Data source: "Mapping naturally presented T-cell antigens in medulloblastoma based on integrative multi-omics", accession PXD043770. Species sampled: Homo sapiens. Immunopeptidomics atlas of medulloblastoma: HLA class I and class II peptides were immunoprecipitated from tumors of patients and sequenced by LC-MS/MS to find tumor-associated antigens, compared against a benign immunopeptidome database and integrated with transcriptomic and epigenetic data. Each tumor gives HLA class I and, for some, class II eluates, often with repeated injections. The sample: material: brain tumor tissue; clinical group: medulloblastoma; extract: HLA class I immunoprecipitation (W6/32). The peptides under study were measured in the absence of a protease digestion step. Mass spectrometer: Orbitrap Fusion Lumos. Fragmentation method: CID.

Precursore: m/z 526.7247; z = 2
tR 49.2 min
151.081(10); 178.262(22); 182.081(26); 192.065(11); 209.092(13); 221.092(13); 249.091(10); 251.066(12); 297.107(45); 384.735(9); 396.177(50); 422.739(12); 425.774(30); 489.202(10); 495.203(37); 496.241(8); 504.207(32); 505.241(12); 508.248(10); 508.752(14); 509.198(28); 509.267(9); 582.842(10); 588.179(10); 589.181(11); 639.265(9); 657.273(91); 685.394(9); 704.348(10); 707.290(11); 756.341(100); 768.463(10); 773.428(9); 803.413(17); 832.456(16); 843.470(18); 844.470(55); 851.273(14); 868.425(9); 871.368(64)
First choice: ETDPDVVDY
Chance of being right: 90%
Modified residues: none | Formula: C45H65N9O20 | Calculated monoisotopic mass: 1051.4346 Da | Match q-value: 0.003 | Protein match: Rho GTPase-activating protein 6 (ARHGAP6, O43182) | Location: 618-626 | Precursor neutral mass: 1051.435 Da | Order not shown by the fragments: E1-V6
Peak annotations:
* 182.081 = y1
* 297.107 = y2
* 396.177 = y3
* 657.273 = b6
* 756.341 = b7
* 871.368 = b8
* 639.265 = b6-H2O